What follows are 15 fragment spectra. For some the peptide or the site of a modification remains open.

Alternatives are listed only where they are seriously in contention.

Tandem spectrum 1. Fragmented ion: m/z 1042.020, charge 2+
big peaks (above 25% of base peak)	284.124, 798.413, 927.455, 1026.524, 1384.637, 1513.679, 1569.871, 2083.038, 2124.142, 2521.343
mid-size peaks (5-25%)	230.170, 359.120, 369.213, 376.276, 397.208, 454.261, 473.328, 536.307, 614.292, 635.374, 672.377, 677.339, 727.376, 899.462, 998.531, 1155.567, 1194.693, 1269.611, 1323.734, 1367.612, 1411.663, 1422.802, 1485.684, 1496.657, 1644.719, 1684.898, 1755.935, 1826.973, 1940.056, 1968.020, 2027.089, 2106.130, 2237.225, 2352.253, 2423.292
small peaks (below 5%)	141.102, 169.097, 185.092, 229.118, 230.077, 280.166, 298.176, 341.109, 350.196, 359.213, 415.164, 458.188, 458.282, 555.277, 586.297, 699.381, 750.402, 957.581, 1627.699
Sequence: none found

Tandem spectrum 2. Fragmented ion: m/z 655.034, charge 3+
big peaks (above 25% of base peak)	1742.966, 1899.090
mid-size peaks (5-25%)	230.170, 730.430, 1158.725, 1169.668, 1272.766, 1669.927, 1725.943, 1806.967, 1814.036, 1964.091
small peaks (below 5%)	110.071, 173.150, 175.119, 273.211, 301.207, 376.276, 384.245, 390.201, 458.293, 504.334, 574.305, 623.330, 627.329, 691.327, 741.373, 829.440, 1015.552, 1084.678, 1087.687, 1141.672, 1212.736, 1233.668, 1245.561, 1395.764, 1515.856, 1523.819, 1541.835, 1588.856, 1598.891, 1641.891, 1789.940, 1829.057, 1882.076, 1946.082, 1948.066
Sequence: (tmt)-AM(ox)QN(deam)NAK(tmt)PEQK(tmt) (prob. 0.80); or (tmt)-AM(ox)Q(deam)NNAK(tmt)PEQK(tmt) (prob. 0.20)
The peaks do not settle the modification site.
Species: Homo sapiens
Peak assignments, assuming the first:
230.170  tag ion
273.211  a1
301.207  b1
376.276  y1
384.245  b2-CH4SO
504.334  y2
627.329  b4-CH4SO
691.327  b4
730.430  y4
741.373  b5-CH4SO
1087.687  y5
1158.725  y6
1169.668  b7-CH4SO
1233.668  b7
1272.766  y7
1395.764  b9-CH4SO
1515.856  y9
1523.819  b10-CH4SO
1598.891  y10-CH4SO

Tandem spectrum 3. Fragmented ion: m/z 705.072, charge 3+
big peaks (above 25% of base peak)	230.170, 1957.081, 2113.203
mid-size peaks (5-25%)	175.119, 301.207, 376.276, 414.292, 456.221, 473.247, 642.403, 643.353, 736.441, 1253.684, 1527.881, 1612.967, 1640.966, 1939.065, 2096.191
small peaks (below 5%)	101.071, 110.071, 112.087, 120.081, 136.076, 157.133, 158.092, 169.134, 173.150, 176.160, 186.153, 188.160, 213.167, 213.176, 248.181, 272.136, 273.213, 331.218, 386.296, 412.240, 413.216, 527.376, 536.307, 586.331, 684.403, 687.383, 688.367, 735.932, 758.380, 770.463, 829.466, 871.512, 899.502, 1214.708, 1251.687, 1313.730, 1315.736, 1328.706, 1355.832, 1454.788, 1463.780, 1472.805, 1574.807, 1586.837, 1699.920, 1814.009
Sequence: (tmt)-ALIDQEVK(tmt)N(deam)GIPSNR (prob. 0.99)
Theoretical neutral mass: 2112.1945 Da; Species: Homo sapiens
Peak assignments:
101.071  imm(Q)
112.087  imm(R-NH3)
158.092  y1-NH3
175.119  y1
230.170  tag ion
272.136  y2-NH3
273.213  a1
301.207  b1
386.296  a2
414.292  b2
456.221  y4-NH3
473.247  y4
527.376  b3
586.331  y5
642.403  b4
643.353  y6
735.932  b9²⁺
736.441  b9²⁺ isotope
758.380  y7
770.463  b5
871.512  a6
899.502  b6
1214.708  y9
1355.832  b8
1454.788  y11-NH3
1527.881  b10
1586.837  y12
1612.967  a11
1640.966  b11
1699.920  y13
2113.203  p

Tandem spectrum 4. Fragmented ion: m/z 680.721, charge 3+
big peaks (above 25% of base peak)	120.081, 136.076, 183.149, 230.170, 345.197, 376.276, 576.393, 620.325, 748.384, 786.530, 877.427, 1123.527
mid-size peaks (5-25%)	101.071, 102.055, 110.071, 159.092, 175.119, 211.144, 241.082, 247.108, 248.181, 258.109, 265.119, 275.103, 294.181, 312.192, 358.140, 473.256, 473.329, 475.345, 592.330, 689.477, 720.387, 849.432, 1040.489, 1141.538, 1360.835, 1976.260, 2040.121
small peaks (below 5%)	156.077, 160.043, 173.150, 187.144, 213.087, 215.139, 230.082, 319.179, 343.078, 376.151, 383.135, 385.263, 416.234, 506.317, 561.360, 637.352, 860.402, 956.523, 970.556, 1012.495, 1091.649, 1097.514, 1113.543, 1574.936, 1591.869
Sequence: (tmt)-N(deam)AGFQEYTIPITVK(tmt) (prob. 0.99)
Theoretical neutral mass: 2039.1345 Da; Species: Homo sapiens
Peak assignments:
101.071  imm(Q)
102.055  imm(E)
120.081  imm(F)
136.076  imm(Y)
183.149  IP-CO internal
187.144  TI-CO internal
211.144  IP internal
215.139  TI internal
230.170  tag ion
247.108  YT-H2O internal
258.109  QE internal
265.119  YT internal
294.181  TIP-H2O internal
312.192  TIP internal
345.197  b1
376.276  y1
416.234  b2
473.256  b3
475.345  y2
576.393  y3
592.330  a4
620.325  b4
689.477  y4
720.387  a5
748.384  b5
786.530  y5
849.432  a6
860.402  b6-NH3
877.427  b6
1012.495  a7
1040.489  b7
1113.543  a8
1123.527  b8-H2O
1141.538  b8

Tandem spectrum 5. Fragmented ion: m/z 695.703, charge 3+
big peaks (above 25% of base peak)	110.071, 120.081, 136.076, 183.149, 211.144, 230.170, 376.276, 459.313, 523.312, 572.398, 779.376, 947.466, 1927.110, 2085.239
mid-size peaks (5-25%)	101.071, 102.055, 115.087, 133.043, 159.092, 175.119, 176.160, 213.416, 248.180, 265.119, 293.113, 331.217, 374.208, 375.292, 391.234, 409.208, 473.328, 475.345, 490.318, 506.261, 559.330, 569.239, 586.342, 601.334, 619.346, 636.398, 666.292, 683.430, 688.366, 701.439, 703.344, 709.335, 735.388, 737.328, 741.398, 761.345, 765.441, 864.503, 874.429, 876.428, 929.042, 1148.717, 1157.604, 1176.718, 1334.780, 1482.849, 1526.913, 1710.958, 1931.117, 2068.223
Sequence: LPPPVDC(cam)PAPLYELM(ox)K(tmt) (prob. 0.99)
Theoretical neutral mass: 2084.0889 Da; Species: Homo sapiens
Peak assignments:
102.055  imm(E)
133.043  imm(C(cam))
136.076  imm(Y)
183.149  a2
211.144  b2
230.170  tag ion
374.208  PLY internal
376.276  y1
391.234  PPPV internal
409.208  PPVD internal
459.313  y2-CH4SO
506.261  PPPVD internal
523.312  y2
569.239  PPVDC(cam) internal
572.398  y3-CH4SO
601.334  b6-H2O
619.346  b6
636.398  y3
666.292  PPPVDC(cam) internal
701.439  y4-CH4SO
765.441  y4
779.376  b7
864.503  y5-CH4SO
876.428  b8
947.466  b9
1157.604  b11

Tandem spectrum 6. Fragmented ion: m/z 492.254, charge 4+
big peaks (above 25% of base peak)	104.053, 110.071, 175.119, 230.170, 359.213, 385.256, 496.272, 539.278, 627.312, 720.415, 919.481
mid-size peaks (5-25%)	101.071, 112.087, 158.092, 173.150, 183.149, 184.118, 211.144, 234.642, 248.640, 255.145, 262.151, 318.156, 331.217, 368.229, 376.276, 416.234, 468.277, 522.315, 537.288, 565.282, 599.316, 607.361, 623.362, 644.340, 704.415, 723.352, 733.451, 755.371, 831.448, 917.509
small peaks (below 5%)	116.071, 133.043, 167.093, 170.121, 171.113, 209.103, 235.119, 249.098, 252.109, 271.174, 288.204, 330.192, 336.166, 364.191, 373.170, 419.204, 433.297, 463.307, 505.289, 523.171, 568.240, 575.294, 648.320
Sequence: (tmt)-HGDIQC(cam)GGHAPGSSK(tmt) (prob. 0.55); or none of these (prob. 0.45)
Peak assignments:
101.071  imm(Q)
110.071  imm(H)
133.043  imm(C(cam))
184.118  b1²⁺
230.170  tag ion
376.276  y1
463.307  y2
539.278  b3
607.361  y4
704.415  y5

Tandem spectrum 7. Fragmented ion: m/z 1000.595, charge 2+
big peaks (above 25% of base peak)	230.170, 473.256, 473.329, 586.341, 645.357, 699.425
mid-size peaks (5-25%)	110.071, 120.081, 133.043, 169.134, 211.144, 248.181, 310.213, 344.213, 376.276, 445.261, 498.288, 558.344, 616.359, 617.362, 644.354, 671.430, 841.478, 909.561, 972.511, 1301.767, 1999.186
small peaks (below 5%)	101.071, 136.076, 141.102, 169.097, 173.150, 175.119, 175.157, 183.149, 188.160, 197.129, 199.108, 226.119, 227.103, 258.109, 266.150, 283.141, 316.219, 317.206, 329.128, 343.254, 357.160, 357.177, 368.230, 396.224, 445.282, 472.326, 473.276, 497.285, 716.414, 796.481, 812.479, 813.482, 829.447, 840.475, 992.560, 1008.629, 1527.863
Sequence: (tmt)-NELIPLVYIQDPK(tmt) (prob. 0.99)
Theoretical neutral mass: 1999.1760 Da; Species: Homo sapiens
Peak assignments:
101.071  imm(Q)
136.076  imm(Y)
183.149  IP-CO internal
211.144  IP internal
230.170  tag ion
310.213  PLV internal
316.219  a1
344.213  b1
357.177  IQD internal
376.276  y1
445.261  a2
473.256  b2
473.276  PLVY internal
473.329  y2
558.344  a3
586.341  b3
671.430  a4
699.425  b4
716.414  y4
796.481  b5
812.479  y5-NH3
909.561  b6
992.560  y6
1008.629  b7
1301.767  y9
1527.863  b11

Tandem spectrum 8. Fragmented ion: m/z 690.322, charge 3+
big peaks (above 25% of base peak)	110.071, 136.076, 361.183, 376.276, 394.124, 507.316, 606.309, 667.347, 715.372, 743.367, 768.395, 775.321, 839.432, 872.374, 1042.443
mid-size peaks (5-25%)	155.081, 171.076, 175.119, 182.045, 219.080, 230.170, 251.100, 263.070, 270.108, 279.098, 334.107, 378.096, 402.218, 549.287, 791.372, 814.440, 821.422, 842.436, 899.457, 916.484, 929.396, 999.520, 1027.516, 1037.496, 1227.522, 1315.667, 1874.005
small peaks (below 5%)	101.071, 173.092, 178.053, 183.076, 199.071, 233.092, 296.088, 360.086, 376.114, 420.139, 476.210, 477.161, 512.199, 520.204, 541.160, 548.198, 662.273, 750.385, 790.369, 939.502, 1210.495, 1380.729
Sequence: (tmt)-GDFGHVGQP(ox)GPP(ox)GEDGER (prob. 0.75); or none of these (prob. 0.25)
Peak assignments:
101.071  imm(Q)
110.071  imm(H)
155.081  GP internal
171.076  P(ox)G internal
175.119  y1
230.170  tag ion
361.183  y3
402.218  b2
476.210  y4
512.199  PP(ox)GED internal
549.287  b3
606.309  b4
662.273  y6
715.372  a5
743.367  b5
775.321  y7
814.440  a6
842.436  b6
872.374  y8
899.457  b7
929.396  y9
999.520  a8
1027.516  b8
1042.443  y10
1210.495  y12-NH3
1227.522  y12

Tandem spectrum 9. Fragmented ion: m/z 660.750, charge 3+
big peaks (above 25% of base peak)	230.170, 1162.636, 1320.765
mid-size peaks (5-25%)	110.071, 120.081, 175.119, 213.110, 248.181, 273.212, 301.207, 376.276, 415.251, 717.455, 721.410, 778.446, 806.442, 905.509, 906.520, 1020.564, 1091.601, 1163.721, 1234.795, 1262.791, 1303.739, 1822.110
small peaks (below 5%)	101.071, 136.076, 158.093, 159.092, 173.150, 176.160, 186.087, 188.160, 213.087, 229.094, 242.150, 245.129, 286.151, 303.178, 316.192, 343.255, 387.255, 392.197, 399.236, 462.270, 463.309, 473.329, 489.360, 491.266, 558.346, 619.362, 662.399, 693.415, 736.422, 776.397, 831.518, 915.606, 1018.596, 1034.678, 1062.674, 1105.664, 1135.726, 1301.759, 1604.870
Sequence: (tmt)-GTLGK(tmt)FTVPMLK(tmt) isolated at M+1 (prob. 0.99)
Theoretical neutral mass: 1978.2258 Da; Species: Homo sapiens
Peak assignments:
120.081  imm(F)
230.170  tag ion
376.276  y1
473.329  a3
489.360  y2
558.346  b4
717.455  y4
915.606  b5
1034.678  a6
1062.674  b6
1135.726  a7
1163.721  b7
1234.795  a8
1262.791  b8

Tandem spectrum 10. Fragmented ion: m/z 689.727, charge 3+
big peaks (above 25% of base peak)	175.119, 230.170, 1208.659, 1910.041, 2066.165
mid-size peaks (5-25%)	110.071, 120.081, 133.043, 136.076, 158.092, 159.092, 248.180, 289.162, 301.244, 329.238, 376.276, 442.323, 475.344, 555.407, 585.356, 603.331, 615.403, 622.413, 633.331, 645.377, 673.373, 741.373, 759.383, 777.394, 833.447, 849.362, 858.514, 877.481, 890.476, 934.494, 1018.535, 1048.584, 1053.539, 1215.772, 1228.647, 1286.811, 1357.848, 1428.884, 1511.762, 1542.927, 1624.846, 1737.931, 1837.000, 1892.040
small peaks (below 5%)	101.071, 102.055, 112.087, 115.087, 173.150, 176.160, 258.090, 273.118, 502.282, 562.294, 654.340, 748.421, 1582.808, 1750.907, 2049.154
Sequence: (tmt)-VLLTSDK(tmt)AAANFSDR isolated at M+1 (prob. 0.99)
Theoretical neutral mass: 2065.1573 Da; Species: Homo sapiens
Peak assignments:
112.087  imm(R-NH3)
120.081  imm(F)
158.092  y1-NH3
175.119  y1
230.170  tag ion
273.118  y2-NH3
301.244  a1
329.238  b1
442.323  b2
555.407  b3
858.514  b6
1208.659  y9
1215.772  b7
1286.811  b8
1357.848  b9
1428.884  b10
1511.762  y12
1542.927  b11
1624.846  y13
1737.931  y14
1892.040  b14
2066.165  p

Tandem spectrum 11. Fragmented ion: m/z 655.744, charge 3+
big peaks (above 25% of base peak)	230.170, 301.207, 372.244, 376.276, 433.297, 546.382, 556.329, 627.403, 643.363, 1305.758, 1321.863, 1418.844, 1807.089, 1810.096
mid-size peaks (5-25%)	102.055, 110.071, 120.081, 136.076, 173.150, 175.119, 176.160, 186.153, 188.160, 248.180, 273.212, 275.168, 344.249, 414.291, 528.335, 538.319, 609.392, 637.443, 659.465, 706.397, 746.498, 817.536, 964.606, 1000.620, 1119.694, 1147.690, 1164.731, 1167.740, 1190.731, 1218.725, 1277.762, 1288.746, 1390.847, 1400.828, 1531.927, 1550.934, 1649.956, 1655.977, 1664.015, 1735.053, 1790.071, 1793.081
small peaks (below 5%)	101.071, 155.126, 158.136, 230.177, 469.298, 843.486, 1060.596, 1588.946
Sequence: (tmt)-ALNDK(tmt)FASLIGK(tmt) isolated at M+1 (prob. 0.99)
Theoretical neutral mass: 1963.2075 Da; Species: Homo sapiens
Peak assignments:
120.081  imm(F)
230.170  tag ion
273.212  a1
301.207  b1
376.276  y1
414.291  b2
433.297  y2
528.335  b3
546.382  y3
643.363  b4
659.465  y4
746.498  y5
817.536  y6
964.606  y7
1000.620  b5
1119.694  a6
1147.690  b6
1190.731  a7
1218.725  b7
1277.762  a8
1305.758  b8
1321.863  y8
1390.847  a9
1400.828  b9-H2O
1418.844  b9
1531.927  b10
1550.934  y10
1588.946  b11
1664.015  y11

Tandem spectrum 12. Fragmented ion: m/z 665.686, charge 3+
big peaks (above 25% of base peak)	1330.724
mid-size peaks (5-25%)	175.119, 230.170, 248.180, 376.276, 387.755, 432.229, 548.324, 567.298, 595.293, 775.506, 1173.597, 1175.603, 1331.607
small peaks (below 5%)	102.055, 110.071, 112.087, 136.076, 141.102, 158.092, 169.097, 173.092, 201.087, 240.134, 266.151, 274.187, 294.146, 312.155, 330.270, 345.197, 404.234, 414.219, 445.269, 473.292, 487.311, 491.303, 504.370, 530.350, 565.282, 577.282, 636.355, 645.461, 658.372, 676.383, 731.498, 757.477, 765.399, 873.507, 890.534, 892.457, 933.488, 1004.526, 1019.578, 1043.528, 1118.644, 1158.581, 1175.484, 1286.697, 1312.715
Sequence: DK(tmt)YEPAAVSEQGDK(tmt) (prob. 0.99)
Theoretical neutral mass: 1994.0362 Da; Species: Homo sapiens
Peak assignments:
102.055  imm(E)
136.076  imm(Y)
230.170  tag ion
266.151  y3-NH3²⁺
376.276  y1
473.292  b2
491.303  y2
548.324  y3
567.298  y9²⁺
636.355  b3
658.372  y4-H2O
676.383  y4
765.399  b4
892.457  y6
933.488  b6
1004.526  b7
1173.597  b9-NH3

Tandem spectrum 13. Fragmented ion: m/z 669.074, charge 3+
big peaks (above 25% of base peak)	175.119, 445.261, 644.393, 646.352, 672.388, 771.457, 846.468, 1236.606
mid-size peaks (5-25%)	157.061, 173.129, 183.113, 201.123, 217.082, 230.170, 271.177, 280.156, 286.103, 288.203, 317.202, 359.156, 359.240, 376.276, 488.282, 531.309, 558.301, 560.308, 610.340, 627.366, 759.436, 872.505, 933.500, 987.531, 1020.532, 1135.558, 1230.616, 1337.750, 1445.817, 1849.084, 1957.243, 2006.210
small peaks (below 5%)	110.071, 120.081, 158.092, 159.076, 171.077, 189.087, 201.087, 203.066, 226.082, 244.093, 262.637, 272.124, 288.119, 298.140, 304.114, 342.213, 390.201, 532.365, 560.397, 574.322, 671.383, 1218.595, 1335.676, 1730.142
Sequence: no reliable match

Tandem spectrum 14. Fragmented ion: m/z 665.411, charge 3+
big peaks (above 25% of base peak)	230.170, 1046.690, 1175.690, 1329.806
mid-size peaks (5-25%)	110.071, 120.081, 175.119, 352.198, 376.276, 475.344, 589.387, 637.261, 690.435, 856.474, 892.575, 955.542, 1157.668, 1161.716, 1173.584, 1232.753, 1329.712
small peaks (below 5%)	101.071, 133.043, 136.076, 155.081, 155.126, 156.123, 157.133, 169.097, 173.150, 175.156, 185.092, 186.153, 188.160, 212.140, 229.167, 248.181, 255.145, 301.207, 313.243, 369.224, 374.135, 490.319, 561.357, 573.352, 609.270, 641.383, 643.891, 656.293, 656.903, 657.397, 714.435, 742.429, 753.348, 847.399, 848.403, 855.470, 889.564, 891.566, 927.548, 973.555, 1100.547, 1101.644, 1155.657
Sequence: (tmt)-AELPPK(tmt)VSVFVPPR (prob. 0.55); or none of these (prob. 0.45)
Peak assignments:
120.081  imm(F)
175.119  y1
230.170  tag ion
255.145  y2-NH3
301.207  b1
352.198  y3-NH3
369.224  y3
690.435  b9²⁺
714.435  y6

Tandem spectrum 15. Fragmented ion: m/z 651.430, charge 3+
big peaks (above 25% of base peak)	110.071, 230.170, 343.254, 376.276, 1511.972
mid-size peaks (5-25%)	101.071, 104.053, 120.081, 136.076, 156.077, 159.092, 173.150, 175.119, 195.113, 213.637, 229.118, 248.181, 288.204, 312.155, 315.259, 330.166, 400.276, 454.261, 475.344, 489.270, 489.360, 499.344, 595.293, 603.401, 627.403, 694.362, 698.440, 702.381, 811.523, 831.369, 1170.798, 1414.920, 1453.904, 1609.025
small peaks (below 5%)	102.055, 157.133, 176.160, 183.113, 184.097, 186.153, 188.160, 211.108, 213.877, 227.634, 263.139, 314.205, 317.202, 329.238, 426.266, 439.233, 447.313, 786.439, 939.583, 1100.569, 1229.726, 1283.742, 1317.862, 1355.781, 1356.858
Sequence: (tmt)-LPPPFPLK(tmt)QVK(tmt) isolated at M+1 (prob. 0.99)
Theoretical neutral mass: 1950.2639 Da
Peak assignments:
101.071  imm(Q)
120.081  imm(F)
230.170  tag ion
315.259  a1
343.254  b1
376.276  y1
439.233  PPPF internal
475.344  y2
603.401  y3
1170.798  y6
1317.862  y7
1414.920  y8
1511.972  y9
1609.025  y10

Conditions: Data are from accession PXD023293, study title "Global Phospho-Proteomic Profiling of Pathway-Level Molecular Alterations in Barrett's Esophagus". This sample is of Homo sapiens origin. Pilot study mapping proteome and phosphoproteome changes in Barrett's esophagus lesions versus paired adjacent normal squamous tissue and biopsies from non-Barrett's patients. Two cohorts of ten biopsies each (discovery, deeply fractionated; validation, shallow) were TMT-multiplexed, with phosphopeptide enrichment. The peptides come from proteins digested with trypsin. Source instrument: Q Exactive HF-X. The software merged each recognised isotope cluster into one peak at charge 1.